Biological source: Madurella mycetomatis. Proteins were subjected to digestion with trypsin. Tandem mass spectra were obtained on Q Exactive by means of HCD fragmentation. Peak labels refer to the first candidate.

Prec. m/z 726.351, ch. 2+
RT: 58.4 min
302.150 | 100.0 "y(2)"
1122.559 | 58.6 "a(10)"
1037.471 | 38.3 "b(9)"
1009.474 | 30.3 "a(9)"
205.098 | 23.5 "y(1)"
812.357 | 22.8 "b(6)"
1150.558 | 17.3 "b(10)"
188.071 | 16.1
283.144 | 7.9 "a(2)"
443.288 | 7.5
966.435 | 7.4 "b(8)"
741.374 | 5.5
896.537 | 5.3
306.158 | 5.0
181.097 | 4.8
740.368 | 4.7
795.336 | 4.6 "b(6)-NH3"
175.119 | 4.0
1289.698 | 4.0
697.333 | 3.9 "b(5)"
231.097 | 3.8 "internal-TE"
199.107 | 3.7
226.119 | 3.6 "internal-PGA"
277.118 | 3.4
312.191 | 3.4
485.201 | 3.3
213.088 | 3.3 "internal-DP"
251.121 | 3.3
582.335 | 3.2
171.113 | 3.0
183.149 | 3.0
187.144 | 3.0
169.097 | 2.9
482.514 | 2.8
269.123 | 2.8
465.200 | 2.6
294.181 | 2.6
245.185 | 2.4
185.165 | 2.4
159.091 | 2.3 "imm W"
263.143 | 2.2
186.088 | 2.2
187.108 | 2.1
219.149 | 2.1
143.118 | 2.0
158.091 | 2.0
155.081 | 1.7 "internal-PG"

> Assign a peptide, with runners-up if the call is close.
{"FYTERDPGAIPW": "confident"}

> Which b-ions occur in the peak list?
b5, b6, b8, b9 and b10.

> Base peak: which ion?
The identity of the m/z 302.150 peak is y(2): the last 2 residues (PW), charge 1+.